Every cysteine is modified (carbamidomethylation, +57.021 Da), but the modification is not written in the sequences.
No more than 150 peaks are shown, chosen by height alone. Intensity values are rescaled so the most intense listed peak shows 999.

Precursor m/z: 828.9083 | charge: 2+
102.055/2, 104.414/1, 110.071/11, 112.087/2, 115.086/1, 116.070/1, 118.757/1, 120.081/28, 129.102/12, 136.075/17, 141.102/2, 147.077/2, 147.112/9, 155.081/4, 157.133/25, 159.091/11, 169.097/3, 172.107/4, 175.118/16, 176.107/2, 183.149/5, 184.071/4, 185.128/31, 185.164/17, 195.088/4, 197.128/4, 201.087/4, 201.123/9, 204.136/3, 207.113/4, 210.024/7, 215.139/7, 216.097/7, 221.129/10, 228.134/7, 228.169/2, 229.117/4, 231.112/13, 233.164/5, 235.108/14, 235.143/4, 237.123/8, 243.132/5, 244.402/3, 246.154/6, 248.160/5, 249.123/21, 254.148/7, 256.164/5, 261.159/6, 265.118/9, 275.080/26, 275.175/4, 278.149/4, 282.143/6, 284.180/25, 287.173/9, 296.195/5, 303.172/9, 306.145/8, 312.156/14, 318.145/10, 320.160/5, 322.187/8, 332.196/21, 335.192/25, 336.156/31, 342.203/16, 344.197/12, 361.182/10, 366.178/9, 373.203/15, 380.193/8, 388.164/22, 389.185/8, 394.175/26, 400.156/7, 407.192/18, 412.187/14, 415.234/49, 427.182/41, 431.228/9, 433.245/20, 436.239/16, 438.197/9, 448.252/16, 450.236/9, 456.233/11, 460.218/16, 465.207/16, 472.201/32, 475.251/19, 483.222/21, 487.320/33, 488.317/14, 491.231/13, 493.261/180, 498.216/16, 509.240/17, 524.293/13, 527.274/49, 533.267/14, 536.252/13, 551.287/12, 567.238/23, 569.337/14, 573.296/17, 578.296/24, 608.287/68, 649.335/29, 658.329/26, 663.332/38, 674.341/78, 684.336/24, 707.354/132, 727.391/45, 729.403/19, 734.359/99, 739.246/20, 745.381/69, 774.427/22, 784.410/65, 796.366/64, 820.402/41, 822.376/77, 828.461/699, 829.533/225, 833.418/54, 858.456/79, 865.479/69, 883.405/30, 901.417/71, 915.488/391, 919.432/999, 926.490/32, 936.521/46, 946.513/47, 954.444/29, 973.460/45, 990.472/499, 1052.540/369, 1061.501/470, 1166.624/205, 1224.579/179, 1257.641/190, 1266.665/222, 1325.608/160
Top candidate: AIFTYAAPDVDGTSTK
Posterior probability: 0.99
Could also be: none
Monoisotopic mass: 1655.8043 Da | Error: -1.3 ppm | Cleavages seen: 14 of 15 | Protein: Enoyl reductase (ER) domain-containing protein (PPAR00522_LOCUS9525, A0A7S0UZI6) | Protein positions: 190-205 | Neutral mass: 1655.802 Da | Order taken from the database: A1-I2
Fragment annotation: 120.081: imm. F, 129.102: y1-H2O, 136.075: imm. Y, 141.102: internal-AP-CO, 147.112: y1, 157.133: a2, 169.097: internal-AP, 185.128: b2, 207.113: internal-YA-CO, 221.129: internal-FT-CO, 231.112: internal-FT-H2O, 233.164: internal-IF-CO, 235.108: internal-YA, 237.123: internal-TY-CO, 248.160: y2, 249.123: internal-FT, 261.159: internal-IF, 265.118: internal-TY, 306.145: internal-YAA, 312.156: internal-PDV, 318.145: internal-TYA-H2O, 332.196: b3, 335.192: y3, 336.156: internal-TYA, 394.175: internal-FTY-H2O, 407.192: internal-TYAA, 412.187: internal-FTY, 415.234: b4-H2O, 427.182: internal-PDVD, 433.245: b4, 436.239: y4, 460.218: y9++, 475.251: y5-H2O, 483.222: internal-FTYA, 493.261: y5, 578.296: b5-H2O, 608.287: y6, 649.335: b6-H2O, 707.354: y7, 820.402: parent-NH3++, 822.376: y8, 901.417: y9-H2O, 919.432: y9, 990.472: y10, 1061.501: y11, 1224.579: y12, 1325.608: y13

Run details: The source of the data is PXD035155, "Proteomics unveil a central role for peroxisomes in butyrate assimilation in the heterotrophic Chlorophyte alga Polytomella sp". Sample: Polytomella sp. SAG 198.80. Conditions of this sample: strain: SAG 198.80; material: cells; medium: HBP medium with butyrate (1 gC/L); time: exponential growth phase. enzyme=trypsin. The instrument was Q Exactive HF.